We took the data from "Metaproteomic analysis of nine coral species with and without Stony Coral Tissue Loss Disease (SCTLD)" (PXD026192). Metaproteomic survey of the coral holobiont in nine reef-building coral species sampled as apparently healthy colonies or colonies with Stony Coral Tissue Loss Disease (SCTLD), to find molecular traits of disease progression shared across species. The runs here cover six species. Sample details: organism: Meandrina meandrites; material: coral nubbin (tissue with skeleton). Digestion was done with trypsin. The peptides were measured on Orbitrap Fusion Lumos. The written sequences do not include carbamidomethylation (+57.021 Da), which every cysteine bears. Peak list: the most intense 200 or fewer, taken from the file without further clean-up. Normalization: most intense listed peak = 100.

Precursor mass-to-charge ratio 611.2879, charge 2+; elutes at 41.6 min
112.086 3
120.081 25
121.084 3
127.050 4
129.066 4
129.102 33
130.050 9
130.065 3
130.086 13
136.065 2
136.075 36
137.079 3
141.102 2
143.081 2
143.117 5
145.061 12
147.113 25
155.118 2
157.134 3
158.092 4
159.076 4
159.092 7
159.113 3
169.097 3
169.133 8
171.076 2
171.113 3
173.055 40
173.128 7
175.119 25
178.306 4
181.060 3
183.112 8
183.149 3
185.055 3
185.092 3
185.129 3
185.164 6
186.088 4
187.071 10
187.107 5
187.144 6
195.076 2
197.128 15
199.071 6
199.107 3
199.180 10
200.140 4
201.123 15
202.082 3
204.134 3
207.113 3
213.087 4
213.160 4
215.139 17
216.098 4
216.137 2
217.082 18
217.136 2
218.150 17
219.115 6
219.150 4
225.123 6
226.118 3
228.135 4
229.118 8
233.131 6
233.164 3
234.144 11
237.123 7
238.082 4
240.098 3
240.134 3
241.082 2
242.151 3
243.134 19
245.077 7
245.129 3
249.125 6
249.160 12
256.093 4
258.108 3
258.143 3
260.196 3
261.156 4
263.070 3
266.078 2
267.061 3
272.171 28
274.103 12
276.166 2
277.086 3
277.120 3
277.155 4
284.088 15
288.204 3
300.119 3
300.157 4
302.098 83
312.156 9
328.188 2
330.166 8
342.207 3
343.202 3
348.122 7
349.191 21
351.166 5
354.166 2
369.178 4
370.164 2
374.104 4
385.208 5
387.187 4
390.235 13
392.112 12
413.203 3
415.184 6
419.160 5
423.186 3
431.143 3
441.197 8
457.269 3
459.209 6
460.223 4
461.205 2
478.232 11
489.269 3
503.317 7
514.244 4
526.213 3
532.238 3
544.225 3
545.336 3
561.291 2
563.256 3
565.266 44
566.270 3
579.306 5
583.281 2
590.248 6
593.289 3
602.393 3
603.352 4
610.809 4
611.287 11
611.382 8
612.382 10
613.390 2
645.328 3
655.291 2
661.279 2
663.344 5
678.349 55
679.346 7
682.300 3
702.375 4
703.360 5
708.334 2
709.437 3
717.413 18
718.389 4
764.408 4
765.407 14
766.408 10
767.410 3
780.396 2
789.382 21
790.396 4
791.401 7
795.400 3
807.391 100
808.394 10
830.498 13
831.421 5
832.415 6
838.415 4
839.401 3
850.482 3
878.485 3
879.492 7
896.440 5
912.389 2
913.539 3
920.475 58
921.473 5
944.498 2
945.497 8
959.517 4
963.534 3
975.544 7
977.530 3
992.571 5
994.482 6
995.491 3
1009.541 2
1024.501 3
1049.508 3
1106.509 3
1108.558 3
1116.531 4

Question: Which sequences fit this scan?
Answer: DGEIELSEMAK
Probability correct: 0.99

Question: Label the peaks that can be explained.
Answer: 147.113 (y1), 218.150 (y2), 349.191 (y3), 478.232 (y4), 565.266 (y5), 678.349 (y6), 807.391 (y7), 920.475 (y8), 1049.508 (y9), 173.055 (b2), 302.098 (b3), 415.184 (b4), 544.225 (b5), 129.102 (y1-H2O), 130.086 (y1-NH3), 200.140 (y2-H2O), 201.123 (y2-NH3), 460.223 (y4-H2O), 461.205 (y4-NH3), 789.382 (y7-H2O), 284.088 (b3-H2O), 526.213 (b5-H2O), 145.061 (a2), 274.103 (a3), 387.187 (a4), 611.287 (p^2), 159.076 (int(GE-CO)), 187.071 (int(GE)), 199.071 (int(SE-H2O)), 215.139 (int(EI-CO)), 217.082 (int(SE)), 225.123 (int(EI-H2O)), 243.134 (int(EI)), 300.157 (int(GEI)), 312.156 (int(ELS-H2O)), 330.166 (int(ELS)), 348.122 (int(SEM)), 419.160 (int(SEMA)), 459.209 (int(ELSE)), 566.270 (y5 13C), 679.346 (y6 13C), 808.394 (y7 13C), 921.473 (y8 13C)

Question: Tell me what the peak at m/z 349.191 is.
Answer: The m/z 349.191 peak is y3, meaning the last 3 residues (MAK), charge 1+.

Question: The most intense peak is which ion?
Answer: The ion at m/z 807.391 is y7, corresponding to the last 7 residues (ELSEMAK), charge 1+.

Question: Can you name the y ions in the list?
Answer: y1, y2, y3, y4, y5, y6, y7, y8 and y9.

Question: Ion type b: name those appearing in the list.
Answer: b2, b3, b4 and b5.